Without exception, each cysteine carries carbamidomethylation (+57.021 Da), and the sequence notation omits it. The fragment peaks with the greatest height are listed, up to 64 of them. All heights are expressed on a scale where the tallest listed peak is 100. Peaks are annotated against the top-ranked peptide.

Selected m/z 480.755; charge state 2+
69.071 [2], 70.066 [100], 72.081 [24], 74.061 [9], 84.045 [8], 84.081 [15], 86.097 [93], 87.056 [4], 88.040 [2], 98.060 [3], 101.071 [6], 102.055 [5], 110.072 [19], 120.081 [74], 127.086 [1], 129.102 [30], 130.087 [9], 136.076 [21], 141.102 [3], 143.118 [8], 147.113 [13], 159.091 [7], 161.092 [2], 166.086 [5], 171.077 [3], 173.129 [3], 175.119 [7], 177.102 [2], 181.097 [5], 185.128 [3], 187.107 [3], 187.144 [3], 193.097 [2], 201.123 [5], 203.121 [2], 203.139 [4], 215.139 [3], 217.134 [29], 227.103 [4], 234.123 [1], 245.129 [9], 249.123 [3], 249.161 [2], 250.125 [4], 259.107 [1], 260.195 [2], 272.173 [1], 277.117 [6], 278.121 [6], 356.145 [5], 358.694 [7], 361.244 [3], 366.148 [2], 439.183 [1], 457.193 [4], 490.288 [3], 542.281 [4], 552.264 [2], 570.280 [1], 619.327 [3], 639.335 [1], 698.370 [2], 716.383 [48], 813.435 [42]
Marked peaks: 147.113 y(1), 260.195 y(2), 361.244 y(3), 490.288 y(4), 619.327 y(5), 716.383 y(6), 358.694 y(6)++, 813.435 y(7), 245.129 b(2), 129.102 y(1)-H2O, 130.087 y(1)-NH3, 698.370 y(6)-H2O, 217.134 a(2), 187.144 TL-CO internal, 215.139 TL internal, 227.103 PE internal, 356.145 PEE internal, 457.193 PEET internal, 570.280 PEETL internal, 70.066 immonium P, 74.061 immonium T, 84.045 immonium E-H2O, 84.081 immonium K-NH3, 86.097 immonium L/I, 102.055 immonium E, 120.081 immonium F
Peptide call: FPPEETLK (confident, 99%)
Modifications: none
Elemental formula: C45H69N9O14
Source protein: Carboxypeptidase E (Cpe, Q00493)

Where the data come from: The analysed material came from Mus musculus. The study asks how deficiency of insulin-degrading enzyme (IDE) affects protein homeostasis and the unfolded protein response in pancreatic beta cells. Islets from three IDE knockout and three wild-type non-obese diabetic (NOD) mice were compared by label-free proteomics, each sample injected three times. The sample: strain: NOD; material: pancreatic islets. Peptides were generated by digestion with trypsin. The instrument was timsTOF. Note that fragments of known charge are reported as if singly charged.